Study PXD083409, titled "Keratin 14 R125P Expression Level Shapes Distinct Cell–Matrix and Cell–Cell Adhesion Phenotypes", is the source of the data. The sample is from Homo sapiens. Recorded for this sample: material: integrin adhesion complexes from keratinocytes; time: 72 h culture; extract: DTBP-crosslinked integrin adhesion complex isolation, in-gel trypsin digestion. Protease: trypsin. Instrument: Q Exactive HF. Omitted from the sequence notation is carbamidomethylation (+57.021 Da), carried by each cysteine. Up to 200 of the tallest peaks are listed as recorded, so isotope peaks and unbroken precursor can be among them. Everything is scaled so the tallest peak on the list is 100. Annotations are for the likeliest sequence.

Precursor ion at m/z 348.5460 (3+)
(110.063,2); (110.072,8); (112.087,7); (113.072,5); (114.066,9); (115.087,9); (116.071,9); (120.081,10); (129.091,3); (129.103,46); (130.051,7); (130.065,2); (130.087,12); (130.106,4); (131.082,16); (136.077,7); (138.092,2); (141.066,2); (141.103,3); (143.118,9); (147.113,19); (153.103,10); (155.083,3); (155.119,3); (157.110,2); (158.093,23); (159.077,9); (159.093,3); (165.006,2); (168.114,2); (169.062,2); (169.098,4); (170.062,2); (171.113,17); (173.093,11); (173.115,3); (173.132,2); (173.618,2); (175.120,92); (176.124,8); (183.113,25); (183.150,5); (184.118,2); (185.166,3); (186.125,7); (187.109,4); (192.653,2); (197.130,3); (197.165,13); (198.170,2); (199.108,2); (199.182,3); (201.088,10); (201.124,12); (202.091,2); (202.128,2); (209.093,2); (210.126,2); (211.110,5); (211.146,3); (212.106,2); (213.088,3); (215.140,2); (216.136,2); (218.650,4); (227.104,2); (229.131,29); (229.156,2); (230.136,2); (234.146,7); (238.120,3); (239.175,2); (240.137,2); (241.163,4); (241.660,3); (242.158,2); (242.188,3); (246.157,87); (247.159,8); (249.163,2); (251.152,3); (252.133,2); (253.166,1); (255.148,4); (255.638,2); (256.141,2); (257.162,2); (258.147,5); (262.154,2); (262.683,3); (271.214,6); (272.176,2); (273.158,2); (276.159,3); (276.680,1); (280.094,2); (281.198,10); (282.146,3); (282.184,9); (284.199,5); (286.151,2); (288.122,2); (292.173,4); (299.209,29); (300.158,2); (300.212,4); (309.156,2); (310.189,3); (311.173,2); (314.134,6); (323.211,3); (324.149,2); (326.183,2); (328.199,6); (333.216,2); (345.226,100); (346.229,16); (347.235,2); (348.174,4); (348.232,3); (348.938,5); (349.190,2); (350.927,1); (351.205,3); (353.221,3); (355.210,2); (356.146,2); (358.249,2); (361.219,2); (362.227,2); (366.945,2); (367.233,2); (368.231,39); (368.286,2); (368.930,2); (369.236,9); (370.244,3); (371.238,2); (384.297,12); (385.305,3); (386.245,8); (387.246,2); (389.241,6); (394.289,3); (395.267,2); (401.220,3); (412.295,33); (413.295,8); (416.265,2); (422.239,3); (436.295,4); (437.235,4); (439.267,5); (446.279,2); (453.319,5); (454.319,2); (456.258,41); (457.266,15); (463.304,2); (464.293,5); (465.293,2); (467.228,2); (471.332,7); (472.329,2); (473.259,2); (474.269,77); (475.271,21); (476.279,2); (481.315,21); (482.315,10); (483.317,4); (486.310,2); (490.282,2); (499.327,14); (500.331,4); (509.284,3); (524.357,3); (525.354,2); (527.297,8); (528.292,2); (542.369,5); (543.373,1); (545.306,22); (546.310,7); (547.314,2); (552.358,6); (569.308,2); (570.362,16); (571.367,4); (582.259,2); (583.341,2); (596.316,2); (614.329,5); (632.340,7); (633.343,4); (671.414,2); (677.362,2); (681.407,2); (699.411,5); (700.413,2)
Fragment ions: 112.087 = Imm-R-NH3, 131.082 = int(SA-CO), 141.066 = int(SA-H2O), 141.103 = b3-H2O 2+, 143.118 = int(GL-CO), 157.110 = y1-H2O, 158.093 = y1-NH3, 159.077 = int(SA), 168.114 = b2-H2O, 169.098 = b2-NH3, 171.113 = int(GL), 173.093 = int(AE-CO), 173.115 = y3 2+, 173.618 = y3 2+ isotope, 175.120 = y1, 176.124 = y1 isotope, 183.113 = int(LS-H2O), 184.118 = int(LS-H2O) isotope, 186.125 = b2, 201.088 = int(AE), 201.124 = int(LS), 202.091 = int(AE) isotope, 202.128 = int(LS) isotope, 229.131 = y2-NH3, 230.136 = y2-NH3 isotope, 241.163 = b5-H2O 2+, 246.157 = y2, 247.159 = y2 isotope, 271.214 = a3, 273.158 = y5 2+, 276.680 = b6-H2O 2+, 281.198 = b3-H2O, 282.146 = int(AEV-H2O), 282.184 = b3-NH3, 284.199 = int(GLL), 288.122 = int(SAE), 299.209 = b3, 300.158 = int(AEV), 300.212 = b3 isotope, 328.199 = y3-NH3, 345.226 = y3, 346.229 = y3 isotope, 347.235 = y3 2nd isotope, 384.297 = a4, 395.267 = b4-NH3, 412.295 = b4, 413.295 = b4 isotope, 456.258 = y4-H2O, 457.266 = y4-H2O isotope, 471.332 = a5, 474.269 = y4, 475.271 = y4 isotope, 481.315 = b5-H2O, 482.315 = b5-H2O isotope, 483.317 = b5-H2O 2nd isotope, 499.327 = b5, 500.331 = b5 isotope, 527.297 = y5-H2O, 542.369 = a6, 543.373 = a6 isotope, 545.306 = y5, 546.310 = y5 isotope, 547.314 = y5 2nd isotope, 552.358 = b6-H2O, 570.362 = b6, 571.367 = b6 isotope, 614.329 = y6-H2O, 632.340 = y6, 633.343 = y6 isotope, 671.414 = a7, 699.411 = b7, 700.413 = b7 isotope
Proposed peptides:
  KGLLSAEVAR (99%)
PTMs: none
Monoisotopic mass: 1042.6135 Da
Precursor error: +2.6 ppm
Bond coverage: 8 of 9
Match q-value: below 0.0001
Protein: Plectin (PLEC, Q15149)
Position in protein: 3849-3858
Measured neutral mass: 1042.616 Da
Order not fixed by the main ion series: K1-G2